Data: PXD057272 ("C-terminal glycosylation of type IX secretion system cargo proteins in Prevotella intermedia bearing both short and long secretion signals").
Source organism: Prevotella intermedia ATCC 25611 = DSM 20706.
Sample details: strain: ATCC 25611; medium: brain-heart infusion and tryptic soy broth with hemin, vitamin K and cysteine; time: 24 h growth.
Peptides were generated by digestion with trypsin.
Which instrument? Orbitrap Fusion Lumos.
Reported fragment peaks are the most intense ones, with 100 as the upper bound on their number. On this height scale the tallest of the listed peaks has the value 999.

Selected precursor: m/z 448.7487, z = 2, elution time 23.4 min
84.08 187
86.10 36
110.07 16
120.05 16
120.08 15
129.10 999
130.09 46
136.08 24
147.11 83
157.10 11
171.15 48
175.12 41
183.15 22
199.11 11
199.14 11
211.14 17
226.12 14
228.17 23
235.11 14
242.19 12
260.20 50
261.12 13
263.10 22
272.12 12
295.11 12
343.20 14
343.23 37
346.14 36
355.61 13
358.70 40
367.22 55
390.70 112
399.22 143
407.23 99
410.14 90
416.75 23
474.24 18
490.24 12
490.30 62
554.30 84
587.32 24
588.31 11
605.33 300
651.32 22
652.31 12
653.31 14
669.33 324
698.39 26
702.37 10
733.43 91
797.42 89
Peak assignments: 147.11 -> y1; 260.20 -> y2; 407.23 -> y3; 554.30 -> y4; 669.33 -> y5; 797.42 -> y6; 399.22 -> y6^2; 228.17 -> b2; 343.20 -> b3; 129.10 -> y1-H2O; 130.09 -> y1-NH3; 242.19 -> y2-H2O; 343.23 -> y3-CH4SO; 490.30 -> y4-CH4SO; 605.33 -> y5-CH4SO; 651.32 -> y5-H2O; 652.31 -> y5-NH3; 733.43 -> y6-CH4SO; 367.22 -> y6-CH4SO^2; 390.70 -> y6-NH3^2; 211.14 -> b2-NH3; 416.75 -> precursor-CH4SO^2; 410.14 -> int DFM(ox); 84.08 -> immonium K-NH3; 86.10 -> immonium L/I; 120.08 -> immonium F
Peptide: VKDFM(ox)LK
Probability: 99%
PTMs: oxidation on M5
Chemical formula: C41H69N9O11S
Calculated mass: 895.4837 Da
Mass error: -1.0 ppm
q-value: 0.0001